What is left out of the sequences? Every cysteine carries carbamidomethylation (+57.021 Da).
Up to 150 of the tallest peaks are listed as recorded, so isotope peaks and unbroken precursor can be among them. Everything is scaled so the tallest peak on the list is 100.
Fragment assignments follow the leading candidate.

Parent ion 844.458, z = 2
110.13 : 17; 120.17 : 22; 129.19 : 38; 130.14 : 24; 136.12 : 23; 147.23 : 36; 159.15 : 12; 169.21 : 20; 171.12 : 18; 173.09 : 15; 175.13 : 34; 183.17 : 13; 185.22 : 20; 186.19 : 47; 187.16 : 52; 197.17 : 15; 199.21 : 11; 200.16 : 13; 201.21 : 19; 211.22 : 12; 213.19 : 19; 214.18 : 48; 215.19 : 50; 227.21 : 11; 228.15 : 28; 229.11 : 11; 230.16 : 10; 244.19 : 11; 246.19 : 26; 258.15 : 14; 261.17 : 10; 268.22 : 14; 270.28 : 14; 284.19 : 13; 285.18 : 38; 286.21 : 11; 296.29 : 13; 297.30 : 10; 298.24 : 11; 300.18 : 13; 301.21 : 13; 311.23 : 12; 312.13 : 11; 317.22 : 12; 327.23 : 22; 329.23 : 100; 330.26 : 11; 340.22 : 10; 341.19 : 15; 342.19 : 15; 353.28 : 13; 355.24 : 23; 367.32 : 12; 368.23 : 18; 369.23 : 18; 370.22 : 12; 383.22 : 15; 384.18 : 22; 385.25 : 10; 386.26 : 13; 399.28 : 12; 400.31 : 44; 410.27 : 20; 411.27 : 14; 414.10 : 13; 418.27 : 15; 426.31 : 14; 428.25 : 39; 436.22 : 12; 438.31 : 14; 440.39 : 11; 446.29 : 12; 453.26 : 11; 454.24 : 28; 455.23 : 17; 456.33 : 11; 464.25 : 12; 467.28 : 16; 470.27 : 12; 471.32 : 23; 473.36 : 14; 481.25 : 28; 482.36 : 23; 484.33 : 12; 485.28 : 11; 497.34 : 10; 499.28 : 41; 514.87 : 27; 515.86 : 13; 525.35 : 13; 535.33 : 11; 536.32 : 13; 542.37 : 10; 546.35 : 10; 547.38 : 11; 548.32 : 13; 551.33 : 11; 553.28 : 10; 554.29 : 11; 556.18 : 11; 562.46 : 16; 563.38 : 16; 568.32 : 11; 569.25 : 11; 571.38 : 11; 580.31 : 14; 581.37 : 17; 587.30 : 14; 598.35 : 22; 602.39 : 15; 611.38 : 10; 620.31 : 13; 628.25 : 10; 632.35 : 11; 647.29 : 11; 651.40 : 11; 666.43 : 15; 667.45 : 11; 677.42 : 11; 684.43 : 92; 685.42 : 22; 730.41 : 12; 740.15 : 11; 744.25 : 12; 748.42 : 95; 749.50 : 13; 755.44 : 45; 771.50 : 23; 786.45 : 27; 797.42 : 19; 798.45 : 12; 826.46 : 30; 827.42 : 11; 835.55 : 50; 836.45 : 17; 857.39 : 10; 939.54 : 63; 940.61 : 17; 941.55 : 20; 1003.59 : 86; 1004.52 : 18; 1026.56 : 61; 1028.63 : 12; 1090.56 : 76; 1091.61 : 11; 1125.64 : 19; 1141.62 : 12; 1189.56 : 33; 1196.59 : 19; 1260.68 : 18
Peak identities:
F immonium: 120.17
y1-H2O: 129.19
y1: 147.23
a2: 187.16
b2-H2O: 197.17
b2: 215.19
a3: 301.21
b3-H2O: 311.23
b3: 329.23
a4: 400.31
b4-H2O: 410.27
b4: 428.25
a5: 471.32
b5-H2O: 481.25
b5: 499.28
y4-H2O: 536.32
y4: 554.29
b6-H2O: 580.31
b6-NH3: 581.37
b6: 598.35
y5: 651.40
b7: 685.42
y6-H2O: 730.41
y6: 748.42
y6 iso1: 749.50
y9: 1003.59
y9 iso1: 1004.52
y10: 1090.56
y10 iso1: 1091.61
y11: 1189.56
y12: 1260.68
Possible identities:
1. TLNVAVSPASPPM[+15.9949]LFK 99%
Modifications: oxidation on M13
Chemical formula: C77H126N18O22S
Calculated mass: 1686.9015 Da
Share of listed intensity explained: 33%
Bond coverage: 10 of 15
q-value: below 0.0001
Order not shown by the fragments: T1-L2, P8-S10, M13-F15

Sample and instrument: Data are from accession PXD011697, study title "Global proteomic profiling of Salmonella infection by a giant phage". Sample details: organism: Salmonella enterica serovar Typhimurium; material: cells; medium: M9CA medium with glucose. Protein cleavage by trypsin. MS/MS acquired on Orbitrap Fusion Lumos. Fragment tolerance: 0.5 m/z.